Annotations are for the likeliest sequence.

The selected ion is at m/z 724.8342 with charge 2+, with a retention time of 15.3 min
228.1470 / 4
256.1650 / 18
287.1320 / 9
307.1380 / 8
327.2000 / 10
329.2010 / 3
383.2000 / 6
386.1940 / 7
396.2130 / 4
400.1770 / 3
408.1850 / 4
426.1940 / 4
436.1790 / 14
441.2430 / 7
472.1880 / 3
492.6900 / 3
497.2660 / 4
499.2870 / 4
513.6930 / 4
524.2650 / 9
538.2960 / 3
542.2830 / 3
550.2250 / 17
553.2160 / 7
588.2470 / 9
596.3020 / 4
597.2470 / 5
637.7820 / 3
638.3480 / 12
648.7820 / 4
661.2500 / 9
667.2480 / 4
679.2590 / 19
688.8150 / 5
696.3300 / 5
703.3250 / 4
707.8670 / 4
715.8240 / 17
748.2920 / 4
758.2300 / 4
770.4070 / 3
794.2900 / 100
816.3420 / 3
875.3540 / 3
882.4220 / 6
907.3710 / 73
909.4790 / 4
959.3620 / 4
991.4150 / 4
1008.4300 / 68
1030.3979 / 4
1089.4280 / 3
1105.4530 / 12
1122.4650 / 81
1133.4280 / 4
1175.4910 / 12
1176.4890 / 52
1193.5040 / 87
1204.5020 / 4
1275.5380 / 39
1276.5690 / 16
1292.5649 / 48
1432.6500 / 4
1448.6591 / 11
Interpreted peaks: {"b3": 256.1650, "int. ANT": 287.1320, "y2": 307.1380, "b4": 327.2000, "y3": 436.1790, "b5": 441.2430, "b6": 542.2830, "y4": 550.2250, "y9-NH3++": 553.2160, "y10-H2O++": 588.2470, "y10++": 597.2470, "y11-H2O++": 637.7820, "b7-NH3": 638.3480, "y5-H2O": 661.2500, "y5": 679.2590, "y12++": 696.3300, "precursor-H2O++": 715.8240, "b8": 770.4070, "y6": 794.2900, "b9-NH3": 882.4220, "y7": 907.3710, "y8-NH3": 991.4150, "y8": 1008.4300, "y9-NH3": 1105.4530, "y9": 1122.4650, "y10-H2O": 1175.4910, "y10-NH3": 1176.4890, "y10": 1193.5040, "y11-NH3": 1275.5380, "y11": 1292.5649, "precursor": 1448.6591}
First choice: GVVANTLDENEC(cam)K
Confidence: secure, 99%
Chemical formula: C58H97N17O24S; Explained intensity: 84%; Bond coverage: 11 of 12; From protein: Succinate dehydrogenase [ubiquinone] flavoprotein subunit, mitochondrial (PDIGIT_LOCUS4577, A0A9W4XH75); Residues: 695-707; Organism: Periconia digitata; Order not shown by the fragments: C12-K13

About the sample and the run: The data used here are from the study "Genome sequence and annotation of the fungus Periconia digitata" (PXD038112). The sample comes from Periconia digitata. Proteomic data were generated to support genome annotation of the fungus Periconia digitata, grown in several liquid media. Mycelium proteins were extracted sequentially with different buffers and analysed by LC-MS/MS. Experimental condition: strain: Y3 (CNCM I-4278); material: mycelium. Enzymatic digestion was performed using trypsin. Recorded on timsTOF Pro.